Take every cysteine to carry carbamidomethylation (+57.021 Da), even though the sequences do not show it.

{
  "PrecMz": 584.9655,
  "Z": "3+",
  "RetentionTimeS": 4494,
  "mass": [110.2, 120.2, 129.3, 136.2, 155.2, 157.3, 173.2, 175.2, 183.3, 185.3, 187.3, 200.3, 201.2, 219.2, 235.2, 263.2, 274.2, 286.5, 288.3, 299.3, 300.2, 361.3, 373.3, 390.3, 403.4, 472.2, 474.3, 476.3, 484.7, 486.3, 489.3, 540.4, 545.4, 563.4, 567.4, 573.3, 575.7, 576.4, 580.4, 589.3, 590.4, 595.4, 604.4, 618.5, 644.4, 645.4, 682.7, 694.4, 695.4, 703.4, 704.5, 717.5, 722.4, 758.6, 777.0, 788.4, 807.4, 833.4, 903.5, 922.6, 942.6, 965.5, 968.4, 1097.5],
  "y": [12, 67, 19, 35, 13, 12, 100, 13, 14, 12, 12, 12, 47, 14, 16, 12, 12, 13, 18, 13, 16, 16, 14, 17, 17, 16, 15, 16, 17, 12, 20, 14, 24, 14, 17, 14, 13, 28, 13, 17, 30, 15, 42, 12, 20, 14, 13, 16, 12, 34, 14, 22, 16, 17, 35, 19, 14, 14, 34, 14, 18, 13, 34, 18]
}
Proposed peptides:
1) KTMTQIFDALDVNEK, near certain, 99%
Mods: none; Formula: C76H125N19O26S; Calculated monoisotopic mass: 1751.8764 Da; Share of listed intensity explained: 31%; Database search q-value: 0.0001; Protein's organism: Salmonella phage
Assignments: {"immonium F": 120.2, "y5": 604.4, "b6": 703.4, "y8": 903.5, "b5": 590.4, "y6": 717.5, "y4": 489.3, "y7": 788.4, "y3": 390.3, "b3": 361.3, "b8-H2O++": 474.3, "b5-NH3 or y10-H2O++": 573.3, "y3-NH3": 373.3, "b6 iso1": 704.5, "b10++": 575.7, "b12++": 682.7, "b8": 965.5}

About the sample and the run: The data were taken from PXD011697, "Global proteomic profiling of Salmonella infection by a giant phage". Organism(s): Salmonella phage SPN3US. Experimental condition: material: cells; medium: M9CA medium with glucose. Proteolysis was carried out with trypsin. Instrument of acquisition: Orbitrap Fusion Lumos. Expect fragment mass errors of up to 0.5 m/z.